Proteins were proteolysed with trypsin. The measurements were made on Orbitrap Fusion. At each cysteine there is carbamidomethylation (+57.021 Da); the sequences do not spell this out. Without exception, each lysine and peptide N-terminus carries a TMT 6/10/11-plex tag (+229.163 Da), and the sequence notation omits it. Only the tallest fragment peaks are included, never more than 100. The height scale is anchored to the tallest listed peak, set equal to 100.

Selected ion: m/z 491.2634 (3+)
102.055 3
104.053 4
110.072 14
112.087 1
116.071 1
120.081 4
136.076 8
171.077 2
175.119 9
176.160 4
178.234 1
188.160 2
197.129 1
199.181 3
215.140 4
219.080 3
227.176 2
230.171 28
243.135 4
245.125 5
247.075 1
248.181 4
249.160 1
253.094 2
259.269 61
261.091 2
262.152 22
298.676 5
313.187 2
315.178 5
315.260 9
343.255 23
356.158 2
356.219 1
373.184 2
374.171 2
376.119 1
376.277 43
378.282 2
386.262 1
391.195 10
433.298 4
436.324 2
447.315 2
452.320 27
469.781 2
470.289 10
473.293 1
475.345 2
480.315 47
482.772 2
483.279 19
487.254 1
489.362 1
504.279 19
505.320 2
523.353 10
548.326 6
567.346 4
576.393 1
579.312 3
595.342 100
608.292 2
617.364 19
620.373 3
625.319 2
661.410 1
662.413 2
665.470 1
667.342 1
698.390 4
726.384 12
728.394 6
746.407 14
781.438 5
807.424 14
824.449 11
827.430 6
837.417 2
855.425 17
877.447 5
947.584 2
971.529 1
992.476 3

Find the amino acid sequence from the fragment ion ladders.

Converting the precursor at m/z 491.2634 (3+) to neutral mass gives 1470.768 Da.

In the y series, reading runs from the C-terminus and begins at water plus a proton (19.018):
y1 175.119: +156.101 = R
y2 262.152: +87.033 = S
y3 391.195: +129.043 = E
y4 504.279: +113.084 = L/I
y5 617.364: +113.085 = L/I
y6 746.407: +129.043 = E
y7 877.447: +131.040 = M
y8 992.476: +115.029 = D
Subtract the last y ion from the whole peptide (MH+): 479.30 = maybe H + L/I, after taking off the terminal +229.16; order not shown

b fragments, read from the N-terminus, starting with one proton (1.007):
b1 343.255: +342.248 = L/I with the terminal +229.16
b2 480.315: +137.060 = H
b3 595.342: +115.027 = D
b4 726.384: +131.042 = M
b5 855.425: +129.041 = E

IHDMELLESR is the matched peptide, and its calculated mass is 1470.770 Da. The mass differences alone cannot distinguish L from I.

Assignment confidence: firm
Ions assigned: 102.055 -> E immonium; 104.053 -> M immonium; 110.072 -> H immonium; 112.087 -> R-17 immonium; 175.119 -> y1; 199.181 -> int. LL-28; 215.140 -> int. EL-28; 219.080 -> int. DM-28; 227.176 -> int. LL; 230.171 -> intact tag; 243.135 -> int. EL; 245.125 -> y2-17; 247.075 -> int. DM; 253.094 -> int. HD; 261.091 -> int. ME; 262.152 -> y2; 315.260 -> a1; 343.255 -> b1; 356.219 -> int. ELL; 373.184 -> y3-18; 374.171 -> y3-17; 376.119 -> int. DME; 391.195 -> y3; 452.320 -> a2; 480.315 -> b2; 487.254 -> y4-17; 504.279 -> y4; 567.346 -> a3; 595.342 -> b3; 617.364 -> y5; 698.390 -> a4; 726.384 -> b4; 728.394 -> y6-18; 746.407 -> y6; 827.430 -> a5; 837.417 -> b5-18; 855.425 -> b5; 877.447 -> y7; 992.476 -> y8